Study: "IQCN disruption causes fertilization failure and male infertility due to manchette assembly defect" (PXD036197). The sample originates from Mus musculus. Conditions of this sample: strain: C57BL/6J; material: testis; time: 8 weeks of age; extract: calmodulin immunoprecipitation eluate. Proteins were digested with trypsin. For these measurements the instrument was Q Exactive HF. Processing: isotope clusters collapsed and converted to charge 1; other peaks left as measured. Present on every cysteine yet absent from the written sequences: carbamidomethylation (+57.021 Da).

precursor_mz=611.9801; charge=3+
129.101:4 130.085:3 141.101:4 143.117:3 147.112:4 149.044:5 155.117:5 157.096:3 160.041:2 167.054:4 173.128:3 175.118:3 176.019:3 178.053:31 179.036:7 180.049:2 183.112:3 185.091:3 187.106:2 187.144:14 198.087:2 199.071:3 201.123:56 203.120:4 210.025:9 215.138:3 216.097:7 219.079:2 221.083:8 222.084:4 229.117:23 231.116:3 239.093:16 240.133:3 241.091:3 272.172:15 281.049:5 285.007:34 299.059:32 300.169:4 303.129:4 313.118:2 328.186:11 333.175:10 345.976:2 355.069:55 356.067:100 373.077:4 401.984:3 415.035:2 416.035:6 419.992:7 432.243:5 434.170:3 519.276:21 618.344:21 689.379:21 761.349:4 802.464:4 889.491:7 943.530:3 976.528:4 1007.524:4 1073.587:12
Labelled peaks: {"a2": 201.12, "b2": 229.12, "y7": 689.38, "y5": 519.28, "y6": 618.34, "y11": 1073.59, "b3": 328.19, "y3": 333.18, "y9": 889.49, "y4": 432.24, "y1": 147.11, "y8": 802.46, "y10": 976.53, "internal SQS": 303.13, "y1-H2O": 129.10, "b7": 761.35, "y1-NH3": 130.09, "internal MSQS": 434.17}
Candidate peptides:
  DIVMSQSPSSLAVSVGEK (confidence 99%)
Mods: none; Calculated mass: 1832.9190 Da; Error: -0.3 ppm; Matched intensity: 33%; Cleavages seen: 12 of 17; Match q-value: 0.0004; Measured neutral mass: 1832.918 Da